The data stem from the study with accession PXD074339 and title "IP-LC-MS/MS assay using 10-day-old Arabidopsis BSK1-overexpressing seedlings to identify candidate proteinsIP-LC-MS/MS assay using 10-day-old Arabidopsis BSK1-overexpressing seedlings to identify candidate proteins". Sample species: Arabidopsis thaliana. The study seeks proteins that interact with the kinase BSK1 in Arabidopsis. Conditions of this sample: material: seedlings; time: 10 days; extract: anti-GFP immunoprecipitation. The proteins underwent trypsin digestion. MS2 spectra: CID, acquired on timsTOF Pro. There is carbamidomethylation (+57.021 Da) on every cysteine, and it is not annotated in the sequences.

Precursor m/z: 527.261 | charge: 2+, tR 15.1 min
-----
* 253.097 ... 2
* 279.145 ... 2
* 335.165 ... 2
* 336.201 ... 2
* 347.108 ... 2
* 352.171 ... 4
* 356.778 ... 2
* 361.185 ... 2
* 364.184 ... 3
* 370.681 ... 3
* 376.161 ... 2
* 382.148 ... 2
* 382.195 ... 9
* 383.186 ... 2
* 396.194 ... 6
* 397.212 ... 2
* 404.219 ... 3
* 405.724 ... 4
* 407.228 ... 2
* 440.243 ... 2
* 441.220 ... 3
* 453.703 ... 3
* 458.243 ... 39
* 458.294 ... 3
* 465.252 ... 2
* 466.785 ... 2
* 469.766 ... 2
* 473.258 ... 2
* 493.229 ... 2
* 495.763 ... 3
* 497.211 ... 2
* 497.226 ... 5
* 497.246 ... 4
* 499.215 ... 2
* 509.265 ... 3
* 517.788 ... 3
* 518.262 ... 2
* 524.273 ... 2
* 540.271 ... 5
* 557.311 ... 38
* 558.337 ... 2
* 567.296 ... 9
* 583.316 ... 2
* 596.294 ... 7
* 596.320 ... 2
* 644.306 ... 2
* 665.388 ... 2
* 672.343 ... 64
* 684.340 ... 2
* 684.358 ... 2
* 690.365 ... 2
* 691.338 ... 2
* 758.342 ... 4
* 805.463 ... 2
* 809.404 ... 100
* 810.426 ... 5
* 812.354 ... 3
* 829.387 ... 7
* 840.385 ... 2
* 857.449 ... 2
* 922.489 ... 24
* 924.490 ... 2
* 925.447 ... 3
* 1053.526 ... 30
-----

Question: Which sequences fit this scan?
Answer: MIHDVPEGR
Confidence in the match: 0.99
Close rivals: n/a

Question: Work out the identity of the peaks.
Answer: 253.097 [internal-HD], 361.185 [y3], 364.184 [b3-18], 382.195 [b3], 396.194 [y7-18(2+)], 441.220 [y4-17], 458.243 [y4], 465.252 [internal-IHDV], 497.226 [b4], 518.262 [precursor-18(2+)], 557.311 [y5], 596.294 [b5], 672.343 [y6], 809.404 [y7], 922.489 [y8], 1053.526 [precursor]

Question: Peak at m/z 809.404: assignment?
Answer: m/z: 809.404 | Ion: y7 | Description: the last 7 residues (HDVPEGR), charge 1+

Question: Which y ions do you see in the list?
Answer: y3, y4, y5, y6, y7 and y8.

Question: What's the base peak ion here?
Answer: The ion y7 accounts for m/z 809.404: the last 7 residues (HDVPEGR), charge 1+.

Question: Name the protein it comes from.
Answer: Histone-lysine N-methyltransferase ASHR2 (ASHR2, Q9ZUM9), residues 255 to 263 (not unique: other genes encoding it, 3).